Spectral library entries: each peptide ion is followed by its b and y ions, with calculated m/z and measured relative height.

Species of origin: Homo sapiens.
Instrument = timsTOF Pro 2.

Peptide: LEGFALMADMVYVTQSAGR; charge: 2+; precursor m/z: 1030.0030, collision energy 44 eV
-----
232.140: 454 y_2
300.155: 525 b_3
303.178: 101 y_3
447.224: 101 b_4
518.261: 928 b_5
518.268: 333 y_5
619.316: 686 y_6
631.345: 706 b_6
718.384: 989 y_7
762.385: 939 b_7
833.423: 504 b_8
881.448: 999 y_8
948.450: 404 b_9
980.516: 383 y_9
1111.556: 424 y_10
1178.558: 272 b_11
1226.583: 111 y_11
1297.620: 293 y_12
1341.622: 121 b_12
1428.661: 222 y_13
-----

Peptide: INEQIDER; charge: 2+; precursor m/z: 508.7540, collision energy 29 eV
-----
228.134: 260 b_2
304.162: 757 y_2
357.177: 283 b_3
419.188: 803 y_3
485.235: 393 b_4
532.273: 999 y_4
660.331: 907 y_5
789.374: 468 y_6
903.417: 745 y_7
-----

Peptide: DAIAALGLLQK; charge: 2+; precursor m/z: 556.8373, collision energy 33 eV
-----
275.171: 124 y_2
300.155: 589 b_3
371.193: 394 b_4
388.255: 211 y_3
442.230: 356 b_5
501.340: 346 y_4
555.314: 270 b_6
558.361: 999 y_5
612.335: 124 b_7
671.445: 405 y_6
742.482: 869 y_7
813.519: 686 y_8
926.603: 394 y_9
-----

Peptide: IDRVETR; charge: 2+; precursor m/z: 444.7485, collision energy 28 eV
-----
276.167: 821 y_2
385.219: 421 b_3
405.209: 243 y_3
484.288: 256 b_4
504.278: 381 y_4
613.330: 999 b_5
714.378: 361 b_6
775.406: 158 y_6
-----

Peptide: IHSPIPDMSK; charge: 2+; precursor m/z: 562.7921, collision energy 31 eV
-----
234.145: 341 y_2
251.150: 681 b_2
338.182: 588 b_3
365.185: 517 y_3
435.235: 294 b_4
480.212: 505 y_4
548.319: 141 b_5
577.265: 999 y_5
645.372: 141 b_6
690.349: 376 y_6
760.399: 470 b_7
787.402: 658 y_7
874.434: 282 y_8
-----

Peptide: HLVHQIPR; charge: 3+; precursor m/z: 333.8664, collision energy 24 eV
-----
251.150: 999 b_2
272.172: 874 y_2
308.172: 362 b_5++
325.690: 169 y_5++
350.219: 287 b_3
385.256: 606 y_3
431.767: 343 y_7++
487.278: 350 b_4
513.314: 799 y_4
615.336: 319 b_5
650.373: 375 y_5
749.442: 62 y_6
-----

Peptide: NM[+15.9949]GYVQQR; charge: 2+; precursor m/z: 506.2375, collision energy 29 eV
-----
262.086: 210 b_2
303.178: 376 y_2
319.107: 226 b_3
431.236: 381 y_3
482.170: 269 b_4
530.305: 999 y_4
693.368: 542 y_5
750.389: 876 y_6
897.425: 306 y_7
-----

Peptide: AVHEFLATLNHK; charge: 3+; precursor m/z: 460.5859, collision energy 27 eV
-----
284.172: 999 y_2
306.677: 324 y_5++
398.215: 459 y_3
437.214: 364 b_4
511.299: 351 y_4
584.283: 607 b_5
612.346: 175 y_5
683.383: 149 y_6
697.367: 338 b_6
-----

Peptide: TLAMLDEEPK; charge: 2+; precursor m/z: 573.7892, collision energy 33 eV
-----
215.139: 281 b_2
244.166: 468 y_2
286.176: 989 b_3
373.208: 999 y_3
417.217: 291 b_4
502.251: 239 y_4
530.301: 104 b_5
617.278: 812 y_5
730.362: 739 y_6
861.402: 645 y_7
932.439: 801 y_8
-----

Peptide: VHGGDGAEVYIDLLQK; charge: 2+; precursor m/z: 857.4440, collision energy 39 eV
-----
237.135: 999 b_2
275.171: 394 y_2
294.156: 348 b_3
523.226: 802 b_6
729.451: 530 y_6
822.374: 696 b_9
892.514: 379 y_7
-----

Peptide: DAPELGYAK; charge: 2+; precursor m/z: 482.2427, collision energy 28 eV
-----
218.150: 228 y_2
381.213: 123 y_3
413.167: 224 b_4
438.235: 401 y_4
551.319: 999 y_5
680.361: 410 y_6
777.414: 648 y_7
-----

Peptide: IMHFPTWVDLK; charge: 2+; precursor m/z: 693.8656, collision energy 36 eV
-----
245.132: 316 b_2
260.197: 212 y_2
375.224: 296 y_3
382.191: 730 b_3
474.292: 205 y_4
529.259: 484 b_4
626.312: 81 b_5
660.372: 259 y_5
727.360: 37 b_6
761.419: 138 y_6
858.472: 999 y_7
913.439: 37 b_7
1005.540: 326 y_8
1127.534: 121 b_9
1142.599: 37 y_9
1240.618: 98 b_10
-----